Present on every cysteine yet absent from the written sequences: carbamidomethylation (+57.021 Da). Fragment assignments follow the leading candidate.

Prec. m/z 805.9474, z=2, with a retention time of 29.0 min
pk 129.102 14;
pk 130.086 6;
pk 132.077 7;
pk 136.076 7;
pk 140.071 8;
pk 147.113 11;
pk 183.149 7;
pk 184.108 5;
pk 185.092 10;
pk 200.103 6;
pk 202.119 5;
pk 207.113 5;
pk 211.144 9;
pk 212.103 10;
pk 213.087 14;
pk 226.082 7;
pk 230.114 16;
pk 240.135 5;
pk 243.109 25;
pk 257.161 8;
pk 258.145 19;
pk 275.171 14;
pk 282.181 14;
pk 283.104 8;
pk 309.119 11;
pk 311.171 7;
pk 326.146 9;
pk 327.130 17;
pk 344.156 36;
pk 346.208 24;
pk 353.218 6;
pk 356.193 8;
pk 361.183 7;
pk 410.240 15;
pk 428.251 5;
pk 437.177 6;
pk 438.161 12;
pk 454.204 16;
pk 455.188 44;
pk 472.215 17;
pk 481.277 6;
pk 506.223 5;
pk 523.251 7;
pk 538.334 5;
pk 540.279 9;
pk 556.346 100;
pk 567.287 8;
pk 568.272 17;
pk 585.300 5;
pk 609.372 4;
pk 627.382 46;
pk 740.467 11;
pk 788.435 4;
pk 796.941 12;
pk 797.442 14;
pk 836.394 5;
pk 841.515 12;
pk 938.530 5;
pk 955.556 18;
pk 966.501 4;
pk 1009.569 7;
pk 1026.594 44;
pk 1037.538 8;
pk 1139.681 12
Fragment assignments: y1-H2O at 129.102, y1-NH3 at 130.086, y1 at 147.113, int. PL-CO at 183.149, int. AQ at 200.103, a2 at 202.119, int. PL at 211.144, b2-H2O at 212.103, b2-NH3 at 213.087, b2 at 230.114, int. NQ at 243.109, y2-H2O at 257.161, y2-NH3 at 258.145, y2 at 275.171, int. IAP at 282.181, b3-H2O at 326.146, b3-NH3 at 327.130, b3 at 344.156, y3 at 346.208, int. APLA at 353.218, int. NQI at 356.193, int. PLAQ at 410.240, b4-H2O at 454.204, b4-NH3 at 455.188, b4 at 472.215, y5 at 556.346, b5-H2O at 567.287, b5-NH3 at 568.272, b5 at 585.300, y6 at 627.382, y7 at 740.467, prec-H2O 2+ at 796.941, prec-H2O 2+ isotope at 797.442, y8 at 841.515, y9-NH3 at 938.530, y9 at 955.556, b9-H2O at 966.501, y10-NH3 at 1009.569, y10 at 1026.594, b10-H2O at 1037.538, y11 at 1139.681
Possible identities:
- QTNQIANTIAPLAQK: 0.99
PTMs: none
Formula: C69H119N21O23
Calculated mass: 1609.8788 Da
Share of listed intensity explained: 82%
Species: Aliivibrio salmonicida
Stretches of unproven order: Q1-T2, P11-L12

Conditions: The sample comes from Aliivibrio salmonicida LFI1238. Protease: trypsin. The instrument was Q Exactive, and the fragmentation method was HCD.